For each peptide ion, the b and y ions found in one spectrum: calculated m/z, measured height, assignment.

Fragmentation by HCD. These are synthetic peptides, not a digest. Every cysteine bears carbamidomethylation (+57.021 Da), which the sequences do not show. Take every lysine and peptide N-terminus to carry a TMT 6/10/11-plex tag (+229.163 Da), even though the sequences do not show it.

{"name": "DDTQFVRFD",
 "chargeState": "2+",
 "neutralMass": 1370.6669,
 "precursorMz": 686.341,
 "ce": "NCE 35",
 "x": [460.224, 689.330, 836.399, 546.288, 345.197, 912.457, 281.113, 561.272, 935.467, 437.214, 1027.484, 683.351, 536.283, 811.410, 619.822],
 "rel_int": [100, 77, 45, 44, 32, 27, 26, 22, 17, 15, 13, 8, 6, 5, 4],
 "ion": ["b2", "b4", "b5", "b7^2", "b1", "y7", "y2", "b3", "b6", "y3", "y8", "y5", "y4", "y6", "b8^2"]}

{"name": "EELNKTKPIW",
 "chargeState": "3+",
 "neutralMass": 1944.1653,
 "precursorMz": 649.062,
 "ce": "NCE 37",
 "x": [793.987, 488.255, 359.213, 772.492, 873.540, 729.466, 715.382, 536.824, 672.924, 765.977, 601.339, 415.234, 1072.640, 205.097, 1173.688, 318.181, 615.902, 1344.840],
 "rel_int": [100, 77, 53, 51, 51, 49, 47, 45, 42, 36, 34, 33, 22, 19, 15, 14, 12, 10],
 "ion": ["y9^2", "b2", "b1", "y4", "y5", "y8^2", "b4", "b5^2", "y7^2", "b7^2", "b3", "y3", "b5", "y1", "b6", "y2", "y6^2", "y7"]}

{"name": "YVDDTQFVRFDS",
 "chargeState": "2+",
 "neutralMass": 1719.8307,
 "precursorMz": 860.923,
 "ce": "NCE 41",
 "x": [722.356, 999.489, 951.462, 393.234, 607.329, 1114.516, 823.404, 492.302, 1098.531, 1328.612, 524.246, 770.383, 898.442, 1229.543, 808.401, 623.315, 1197.599, 677.354, 221.077],
 "rel_int": [100, 74, 70, 56, 54, 38, 36, 27, 24, 15, 12, 11, 11, 11, 9, 7, 7, 6, 3],
 "ion": ["b4", "y8", "b6", "b1", "b3", "y9", "b5", "b2", "b7", "y11", "y4", "y6", "y7", "y10", "b11^2", "y5", "b8", "b9^2", "y2"]}